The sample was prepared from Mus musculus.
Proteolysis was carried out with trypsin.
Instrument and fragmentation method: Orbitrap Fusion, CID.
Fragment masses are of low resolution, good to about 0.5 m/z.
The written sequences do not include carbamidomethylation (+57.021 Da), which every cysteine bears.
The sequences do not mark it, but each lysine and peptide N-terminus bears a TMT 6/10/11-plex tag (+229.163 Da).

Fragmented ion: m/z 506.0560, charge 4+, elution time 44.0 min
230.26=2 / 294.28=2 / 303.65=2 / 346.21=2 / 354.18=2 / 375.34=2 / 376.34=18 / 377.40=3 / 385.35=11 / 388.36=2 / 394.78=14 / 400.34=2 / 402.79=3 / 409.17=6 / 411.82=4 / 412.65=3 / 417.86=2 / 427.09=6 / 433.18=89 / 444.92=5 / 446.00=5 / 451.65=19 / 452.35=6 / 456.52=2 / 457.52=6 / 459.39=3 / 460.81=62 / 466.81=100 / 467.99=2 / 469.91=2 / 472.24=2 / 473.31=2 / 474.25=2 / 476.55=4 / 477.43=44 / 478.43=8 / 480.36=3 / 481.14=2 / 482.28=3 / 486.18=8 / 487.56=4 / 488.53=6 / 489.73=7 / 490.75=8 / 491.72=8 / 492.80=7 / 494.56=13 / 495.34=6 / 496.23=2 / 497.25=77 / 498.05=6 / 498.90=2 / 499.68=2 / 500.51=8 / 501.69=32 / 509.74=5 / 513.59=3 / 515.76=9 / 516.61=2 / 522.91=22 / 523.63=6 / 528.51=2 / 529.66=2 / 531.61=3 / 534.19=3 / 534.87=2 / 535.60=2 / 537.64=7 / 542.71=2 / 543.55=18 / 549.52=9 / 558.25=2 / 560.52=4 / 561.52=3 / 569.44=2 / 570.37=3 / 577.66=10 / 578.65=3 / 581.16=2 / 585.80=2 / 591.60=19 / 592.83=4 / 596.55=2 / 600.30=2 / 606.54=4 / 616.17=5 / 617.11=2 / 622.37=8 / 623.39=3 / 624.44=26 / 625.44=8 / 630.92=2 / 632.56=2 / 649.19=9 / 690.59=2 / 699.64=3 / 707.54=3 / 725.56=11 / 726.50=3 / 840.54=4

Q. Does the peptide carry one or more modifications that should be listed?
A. No modifications to list.

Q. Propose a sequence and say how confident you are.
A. KSTLVGHDTFTK
Match confidence: near certain, 99%

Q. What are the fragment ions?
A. y_1+ = 376.34; y_1+ isotope = 377.40; b_7+++ = 394.78; b_8+++ = 433.18; b_9+++ = 466.81; y_2+ = 477.43; y_2+ isotope = 478.43; b_5++ = 494.56; p-H2O++++ = 501.69; b_10+++ = 515.76; b_6++ = 522.91; b_11+++ = 549.52; b_7++ = 591.60; y_3+ = 624.44; y_3+ isotope = 625.44; b_8++ = 649.19; y_4+ = 725.56; y_4+ isotope = 726.50; y_5+ = 840.54

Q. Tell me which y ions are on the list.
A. y1, y2, y3, y4 and y5.

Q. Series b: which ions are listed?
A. b5, b6, b7, b8, b9, b10 and b11.

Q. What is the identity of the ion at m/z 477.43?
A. What appears at m/z 477.43 is y_2+, namely the last 2 residues (TK), charge 1+.